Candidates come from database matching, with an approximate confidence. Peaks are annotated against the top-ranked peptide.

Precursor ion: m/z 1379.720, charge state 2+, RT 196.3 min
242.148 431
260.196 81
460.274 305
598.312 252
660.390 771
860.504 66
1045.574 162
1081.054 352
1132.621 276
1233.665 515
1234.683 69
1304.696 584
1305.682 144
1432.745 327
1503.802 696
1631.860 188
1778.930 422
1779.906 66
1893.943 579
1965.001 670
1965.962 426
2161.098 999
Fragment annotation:
2161.10: y(21)
660.39: y(6)
1503.80: y(15)
1965.00: y(19)
1304.70: y(13)
1893.94: y(18)
1233.67: y(12)
242.15: b(3)
1778.93: y(17)
1081.05: y(21)^2
1432.75: y(14)
460.27: y(4)
1132.62: y(11)
598.31: b(6)
1631.86: y(16)
1045.57: y(10)
260.20: y(2)
860.50: y(8)
Possible identities: {"AVALDQPVADFQAQATSGQTVSLAELK": "99%"}
Elemental formula: C120H196N32O42
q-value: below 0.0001
Protein: thioredoxin-dependent peroxiredoxin (PP_1235, Q88NH4)
Position in protein: 2-28
Measured neutral mass: 2757.425 Da
Residues the ladder does not order: A1-A3, L4-Q6, P7-V8, G18-Q19, T20-V21, S22-L23, A24-E25, L26-K27

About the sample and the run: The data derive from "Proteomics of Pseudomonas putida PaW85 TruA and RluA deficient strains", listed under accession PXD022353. Sample from Pseudomonas putida KT2440. Experimental condition: strain: PaW85 (KT2440 isogenic); material: whole cells; genotype: rluA deletion; medium: M9 glucose + casamino acids; time: mid-log phase. The sample was digested using trypsin. The instrument was LTQ Orbitrap XL.